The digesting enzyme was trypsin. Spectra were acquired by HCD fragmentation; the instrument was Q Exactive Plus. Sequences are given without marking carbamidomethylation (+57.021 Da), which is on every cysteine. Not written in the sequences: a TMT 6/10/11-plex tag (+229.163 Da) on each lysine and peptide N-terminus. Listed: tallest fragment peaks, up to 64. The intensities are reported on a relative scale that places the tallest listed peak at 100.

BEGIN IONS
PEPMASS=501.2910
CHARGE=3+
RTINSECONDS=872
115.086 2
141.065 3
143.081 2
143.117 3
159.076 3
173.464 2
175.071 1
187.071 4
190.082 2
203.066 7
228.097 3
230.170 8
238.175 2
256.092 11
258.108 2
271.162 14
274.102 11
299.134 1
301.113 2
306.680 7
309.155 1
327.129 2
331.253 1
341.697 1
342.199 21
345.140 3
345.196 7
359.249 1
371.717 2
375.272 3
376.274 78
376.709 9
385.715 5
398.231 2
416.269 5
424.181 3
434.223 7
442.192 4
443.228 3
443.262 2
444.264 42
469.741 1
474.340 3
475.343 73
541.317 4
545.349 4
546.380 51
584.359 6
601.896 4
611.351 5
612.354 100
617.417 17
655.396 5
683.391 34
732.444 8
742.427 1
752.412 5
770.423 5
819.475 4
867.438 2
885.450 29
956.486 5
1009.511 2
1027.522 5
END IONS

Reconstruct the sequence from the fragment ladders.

The precursor ion (m/z 501.2910, charge 3+) has a neutral mass of 1500.851 Da.

y ladder from the C-terminus, baseline water + proton = 19.018:
y1 376.274: +357.256 = K(+229.16)
y2 475.343: +99.069 = V
y3 546.380: +71.037 = A
y4 617.417: +71.037 = A
y5 732.444: +115.027 = D
y6 819.475: +87.031 = S
Last y ion to whole peptide (MH+): 682.38 = a stretch that the mass alone does not identify

For the b series, read from the N-terminus and start from a proton (1.007):
b1 345.196: +344.189 = D with the terminal +229.16
b2 444.264: +99.068 = V
b3 541.317: +97.053 = P
b4 612.354: +71.037 = A
b5 683.391: +71.037 = A
b6 770.423: +87.032 = S
b7 885.450: +115.027 = D
b8 956.486: +71.036 = A
b9 1027.522: +71.036 = A
(MH+ - H2O) less the final b ion: 456.33 = possibly K(+229.16) + V

The sequence assigned to this spectrum is DVPAASDAAVK, and its computed mass is 1500.855 Da.

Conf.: 99%
Ions assigned: 115.09 [AA-28 internal], 141.07 [AS-18 internal], 143.08 [AA internal], 159.08 [AS internal], 175.07 [SD-28 internal], 187.07 [DA internal], 203.07 [SD internal], 230.17 [cleaved tag], 238.18 [y2^2+], 256.09 [ASD-18 internal], 258.11 [DAA internal], 274.10 [ASD internal], 345.14 [AASD internal], 345.20 [b1], 359.25 [y1-17], 376.27 [y1], 416.27 [a2], 442.19 [PAASD internal], 444.26 [b2], 475.34 [y2], 541.32 [b3], 546.38 [y3], 584.36 [a4], 612.35 [b4], 617.42 [y4], 655.40 [a5], 683.39 [b5], 732.44 [y5], 742.43 [a6], 752.41 [b6-18], 770.42 [b6], 819.48 [y6], 867.44 [b7-18], 885.45 [b7], 956.49 [b8], 1009.51 [b9-18], 1027.52 [b9]